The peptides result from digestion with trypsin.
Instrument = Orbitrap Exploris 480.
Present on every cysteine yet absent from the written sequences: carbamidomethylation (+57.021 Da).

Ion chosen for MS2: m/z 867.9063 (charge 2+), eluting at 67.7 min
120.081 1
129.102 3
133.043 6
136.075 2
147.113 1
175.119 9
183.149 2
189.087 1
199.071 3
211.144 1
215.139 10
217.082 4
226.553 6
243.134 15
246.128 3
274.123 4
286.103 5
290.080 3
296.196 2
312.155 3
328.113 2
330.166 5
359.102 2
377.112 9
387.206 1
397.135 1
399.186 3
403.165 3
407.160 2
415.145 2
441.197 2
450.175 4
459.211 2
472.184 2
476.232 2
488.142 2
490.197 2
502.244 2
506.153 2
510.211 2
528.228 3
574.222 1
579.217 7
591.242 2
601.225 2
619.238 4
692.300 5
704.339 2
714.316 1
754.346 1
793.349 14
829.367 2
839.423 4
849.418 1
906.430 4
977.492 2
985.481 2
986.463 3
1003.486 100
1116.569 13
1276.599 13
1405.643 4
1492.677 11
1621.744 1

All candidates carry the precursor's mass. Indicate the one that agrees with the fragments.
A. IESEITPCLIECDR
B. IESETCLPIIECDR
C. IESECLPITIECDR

Option C.

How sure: confident, 99%
Assignments: imm. C(cam) = 133.043, y1 = 175.119, internal-LP-28 = 183.149, internal-ES-28 = 189.087, internal-ES-18 = 199.071, internal-LP = 211.144, a2 = 215.139, internal-ES = 217.082, b2 = 243.134, internal-CL-28 = 246.128, internal-CL = 274.123, internal-EC = 290.080, b3-18 = 312.155, b3 = 330.166, internal-SEC-18 = 359.102, internal-SEC = 377.112, internal-ECL = 403.165, b4-18 = 441.197, y3 = 450.175, b4 = 459.211, internal-SECL = 490.197, y8^2 = 502.244, internal-ESEC = 506.153, y4 = 579.217, a5 = 591.242, b5-18 = 601.225, b5 = 619.238, y5 = 692.300, b6-18 = 714.316, y6 = 793.349, b7 = 829.367, y7 = 906.430, y8-18 = 985.481, y8-17 = 986.463, y8 = 1003.486, y9 = 1116.569, y10 = 1276.599, y11 = 1405.643, y12 = 1492.677